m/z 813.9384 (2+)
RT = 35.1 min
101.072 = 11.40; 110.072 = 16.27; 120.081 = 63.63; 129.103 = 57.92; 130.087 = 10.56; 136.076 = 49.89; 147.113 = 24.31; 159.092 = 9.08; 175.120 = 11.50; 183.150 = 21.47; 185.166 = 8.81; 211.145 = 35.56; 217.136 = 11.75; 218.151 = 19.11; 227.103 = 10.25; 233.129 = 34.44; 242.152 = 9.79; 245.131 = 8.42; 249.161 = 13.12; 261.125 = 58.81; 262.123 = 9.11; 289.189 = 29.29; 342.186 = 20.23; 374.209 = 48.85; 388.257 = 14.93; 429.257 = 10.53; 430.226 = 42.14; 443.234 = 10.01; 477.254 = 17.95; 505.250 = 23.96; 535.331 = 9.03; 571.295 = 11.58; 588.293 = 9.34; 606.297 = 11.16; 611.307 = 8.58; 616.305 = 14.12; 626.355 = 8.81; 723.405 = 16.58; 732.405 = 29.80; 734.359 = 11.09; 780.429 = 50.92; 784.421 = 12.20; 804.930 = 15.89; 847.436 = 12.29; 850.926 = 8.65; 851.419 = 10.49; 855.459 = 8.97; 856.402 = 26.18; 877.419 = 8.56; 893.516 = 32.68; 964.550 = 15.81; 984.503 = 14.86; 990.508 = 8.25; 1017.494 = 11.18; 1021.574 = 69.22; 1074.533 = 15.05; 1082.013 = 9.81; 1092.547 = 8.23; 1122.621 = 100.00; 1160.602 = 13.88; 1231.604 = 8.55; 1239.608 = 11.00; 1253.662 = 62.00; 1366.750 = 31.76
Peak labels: 120.081 F immonium, 129.103 y1-H2O, 130.087 y1-NH3, 136.076 Y immonium, 147.113 y1, 183.150 internal PL-CO, 211.145 internal PL, 217.136 internal LM-CO, 218.151 y2, 233.129 a2, 242.152 internal GAL, 245.131 internal LM, 261.125 b2, 289.189 y3, 342.186 internal PLM, 374.209 b3, 388.257 y4, 443.234 internal PLMT, 477.254 a4, 505.250 b4, 535.331 y5, 571.295 internal PLMTGA, 588.293 b5-H2O, 606.297 b5, 723.405 y7, 732.405 y15 2+, 734.359 b7, 780.429 y8, 804.930 p-H2O 2+, 847.436 b8, 893.516 y9, 964.550 y10, 1021.574 y11, 1074.533 b11-H2O, 1092.547 b11, 1122.621 y12, 1239.608 b12, 1253.662 y13, 1366.750 y14
Ranking:
#1 YPLMTGALGSTFVAAK	almost certain
Formula: C75H119N17O21S | Calculated mass: 1625.8487 Da | Cleavages seen: 14 of 15 | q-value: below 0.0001 | Source protein: Glutamate synthase domain-containing protein (DVU_0671, Q72EA7) | Neutral mass: 1625.862 Da

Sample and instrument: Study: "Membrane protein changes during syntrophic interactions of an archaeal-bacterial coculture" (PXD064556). Species in the dataset: Nitratidesulfovibrio vulgaris str. Hildenborough and Methanococcus maripaludis S2. The digesting enzyme was trypsin. Run on Orbitrap Exploris 480, fragmented with HCD.